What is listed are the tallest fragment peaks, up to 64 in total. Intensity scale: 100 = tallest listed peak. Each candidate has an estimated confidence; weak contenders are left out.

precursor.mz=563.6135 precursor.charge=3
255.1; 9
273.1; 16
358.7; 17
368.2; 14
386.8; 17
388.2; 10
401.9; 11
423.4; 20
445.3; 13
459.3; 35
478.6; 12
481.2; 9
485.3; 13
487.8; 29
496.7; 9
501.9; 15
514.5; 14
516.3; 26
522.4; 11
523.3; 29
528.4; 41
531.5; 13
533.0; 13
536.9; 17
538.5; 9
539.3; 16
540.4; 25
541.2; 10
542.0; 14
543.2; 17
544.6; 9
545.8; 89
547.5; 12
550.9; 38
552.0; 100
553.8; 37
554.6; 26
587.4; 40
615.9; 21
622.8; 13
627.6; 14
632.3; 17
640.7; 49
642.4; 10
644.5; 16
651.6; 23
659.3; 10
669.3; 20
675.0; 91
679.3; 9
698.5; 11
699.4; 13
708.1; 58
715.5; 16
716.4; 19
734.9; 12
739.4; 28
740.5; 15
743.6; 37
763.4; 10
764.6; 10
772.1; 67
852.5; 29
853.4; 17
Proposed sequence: C[Carbamidomethyl]K[Carbamidomethyl]QLEEEQQALQK [0.25]; C[Carbamidomethyl]KQLE[Carbamidomethyl]EEQQALQK [0.15]; [Carbamidomethyl]-C[Carbamidomethyl]KQLEEEQQALQK [0.15]; C[Carbamidomethyl]KQLEE[Carbamidomethyl]EQQALQK [0.10]; something unlisted [0.35]
Same sequence; the site is what is uncertain.
Interpreted peaks, assuming the first: 388.2 -> y3 | 459.3 -> y4 | 552.0 -> y9(2+) or b8(2+) | 587.4 -> y5 | 615.9 -> b9(2+) | 651.6 -> b10(2+) | 708.1 -> b11(2+) | 715.5 -> y6 | 716.4 -> b5 | 772.1 -> b12(2+)

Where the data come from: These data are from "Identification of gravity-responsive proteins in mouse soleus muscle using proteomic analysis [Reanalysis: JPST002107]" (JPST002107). The sample derives from Mus musculus. Proteolytic enzyme: trypsin. MS instrument: LTQ Orbitrap Elite | fragmentation: CID. Fragment tolerance: 0.5 m/z.